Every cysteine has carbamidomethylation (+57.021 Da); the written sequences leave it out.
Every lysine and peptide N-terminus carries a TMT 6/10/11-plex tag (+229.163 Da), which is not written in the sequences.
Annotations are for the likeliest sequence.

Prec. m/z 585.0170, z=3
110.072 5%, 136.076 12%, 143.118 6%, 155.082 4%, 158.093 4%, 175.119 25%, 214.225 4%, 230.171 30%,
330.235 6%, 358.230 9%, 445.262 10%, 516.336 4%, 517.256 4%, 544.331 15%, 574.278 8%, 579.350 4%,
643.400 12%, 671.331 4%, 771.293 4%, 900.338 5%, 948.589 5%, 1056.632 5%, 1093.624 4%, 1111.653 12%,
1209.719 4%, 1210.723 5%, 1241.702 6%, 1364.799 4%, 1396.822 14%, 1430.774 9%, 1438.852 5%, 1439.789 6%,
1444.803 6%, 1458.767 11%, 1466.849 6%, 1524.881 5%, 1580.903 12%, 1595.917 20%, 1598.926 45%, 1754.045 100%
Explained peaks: {"y1 +R": 175.119, "y9": 1209.719, "b1 +Q": 358.230, "b2 +S": 445.262, "b3 +V": 544.331, "b4 +V": 643.400, "b9": 1364.799, "y1-NH3": 158.093, "y8-NH3": 1093.624, "a1": 330.235, "a3": 516.336, "immonium Y": 136.076, "whole tag": 230.171, "y9 M+1": 1210.723}
Proposed peptide: QSVVYGGKSTIR (secure)
PTMs: only the fixed ones
Elemental formula: C72[13C]8H135N19[15N]2O22
Monoisotopic mass: 1752.0300 Da
Explained intensity: 32%
Cleavages seen: 6 of 11
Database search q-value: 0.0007
From protein: U4/U6 small nuclear ribonucleoprotein Prp31 (PRPF31, Q8WWY3)
Residues: 431-442
Taxon: Homo sapiens
Neutral mass: 1752.029 Da
Residues the ladder does not order: Y5-S9, T10-I11

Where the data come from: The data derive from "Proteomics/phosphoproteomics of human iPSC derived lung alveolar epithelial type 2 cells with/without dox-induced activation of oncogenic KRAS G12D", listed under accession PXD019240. The sample was taken from Homo sapiens. Conditions of this sample: strain: iPSC line with NKX2-1 GFP and SFTPC tdTomato reporters; material: iPSC-derived alveolar epithelial type 2 cells; genotype: doxycycline-inducible KRAS G12D in AAVS1; extract: whole proteome; tmt mix: doxycycline vs vehicle. Proteolytic enzyme: trypsin. Data acquired on Q Exactive HF-X. Peaks come from MaxQuant's processed lists, in which most multiply charged fragments are given as 1+.